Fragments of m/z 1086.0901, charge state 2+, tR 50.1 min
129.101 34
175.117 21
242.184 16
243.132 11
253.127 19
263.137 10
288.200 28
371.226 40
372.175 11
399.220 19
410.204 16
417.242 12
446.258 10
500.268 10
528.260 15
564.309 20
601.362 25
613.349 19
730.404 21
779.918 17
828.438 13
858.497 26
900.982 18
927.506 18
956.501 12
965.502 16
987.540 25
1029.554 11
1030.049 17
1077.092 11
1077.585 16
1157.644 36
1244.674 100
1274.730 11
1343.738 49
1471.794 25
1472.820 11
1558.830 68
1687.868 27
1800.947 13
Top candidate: LKELESQVSGLEKEAIELR (0.99)
Mods: none
Calculated monoisotopic mass: 2170.1845 Da
Bond coverage: 16 of 18
Protein match: Ribosome-binding protein 1 (RRBP1, Q9P2E9)
Protein positions: 989-1007
Organism: Homo sapiens
Measured neutral mass: 2170.166 Da
Residues whose order the peaks leave open: G10-L11, A15-I16
Matched peaks: 175.117 y1 | 288.200 y2 | 417.242 y3 | 601.362 y5 | 730.404 y6 | 858.497 y7 | 987.540 y8 | 1157.644 y10 | 1244.674 y11 | 1343.738 y12 | 1471.794 y13 | 1558.830 y14 | 779.918 y14++ | 1687.868 y15 | 1800.947 y16 | 900.982 y16++ | 965.502 y17++ | 1029.554 y18++ | 242.184 b2 | 371.226 b3 | 613.349 b5 | 828.438 b7 | 927.506 b8 | 956.501 y17-H2O++ | 1077.092 precursor-H2O++ | 1077.585 precursor-NH3++ | 243.132 int(EL) | 372.175 int(ELE) | 500.268 int(KELE) | 1030.049 y18++ 13C

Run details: The sample was prepared from Homo sapiens. Sample details: clinical group: histologically normal; time: fetal; material: liver; extract: basic reversed-phase peptide fractionation; method: basic reversed-phase fractionation, LTQ Orbitrap Elite; fraction: 04. The sample was digested using trypsin. Precursors were fragmented using HCD.